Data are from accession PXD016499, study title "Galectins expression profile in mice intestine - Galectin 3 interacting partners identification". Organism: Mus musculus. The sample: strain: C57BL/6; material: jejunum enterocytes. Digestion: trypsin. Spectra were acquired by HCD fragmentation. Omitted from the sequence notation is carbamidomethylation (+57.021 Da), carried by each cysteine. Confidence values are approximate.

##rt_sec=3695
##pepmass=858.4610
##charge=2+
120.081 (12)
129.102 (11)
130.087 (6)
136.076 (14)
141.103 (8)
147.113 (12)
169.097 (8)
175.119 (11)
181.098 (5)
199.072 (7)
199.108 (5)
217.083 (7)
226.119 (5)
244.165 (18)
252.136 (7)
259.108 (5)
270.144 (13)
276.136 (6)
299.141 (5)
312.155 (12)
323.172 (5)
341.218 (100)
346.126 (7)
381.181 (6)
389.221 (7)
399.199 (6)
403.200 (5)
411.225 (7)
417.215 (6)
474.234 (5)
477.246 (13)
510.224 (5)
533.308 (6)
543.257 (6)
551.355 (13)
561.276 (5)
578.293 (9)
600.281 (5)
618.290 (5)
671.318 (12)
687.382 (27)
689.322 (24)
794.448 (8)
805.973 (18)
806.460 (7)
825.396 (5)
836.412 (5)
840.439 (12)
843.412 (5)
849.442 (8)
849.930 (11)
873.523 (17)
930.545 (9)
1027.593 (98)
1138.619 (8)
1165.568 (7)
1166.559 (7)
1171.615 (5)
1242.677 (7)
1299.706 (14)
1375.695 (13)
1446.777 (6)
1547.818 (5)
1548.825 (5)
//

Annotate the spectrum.
* 147.113 = y1
* 244.165 = y2
* 341.218 = y3
* 551.355 = y5
* 873.523 = y8
* 930.545 = y9
* 1027.593 = y10
* 1242.677 = y12
* 1299.706 = y13
* 1446.777 = y14
* 1547.818 = y15
* 169.097 = b2
* 270.144 = b3
* 417.215 = b4
* 474.234 = b5
* 561.276 = b6
* 689.322 = b7
* 843.412 = b9
* 1165.568 = b12
* 1375.695 = b14
* 129.102 = y1-H2O
* 130.087 = y1-NH3
* 1138.619 = y11-NH3
* 252.136 = b3-H2O
* 399.199 = b4-H2O
* 543.257 = b6-H2O
* 671.318 = b7-H2O
* 825.396 = b9-H2O
* 141.103 = a2
* 849.442 = precursor-H2O²⁺
* 849.930 = precursor-NH3²⁺
* 181.098 = int PT-H2O
* 199.108 = int PT
* 226.119 = int QP
* 323.172 = int PPQ
* 403.200 = int PTFG
* 477.246 = int PGPPQ
* 533.308 = int PPQPL
* 618.290 = int PTFGSQ
* 120.081 = F immonium
* 1548.825 = y15 13C

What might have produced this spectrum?
* APTFGSQPGPPQPLPPK | 0.98

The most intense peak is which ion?
The ion y3 gives the peak at m/z 341.218; it corresponds to the last 3 residues (PPK), charge 1+.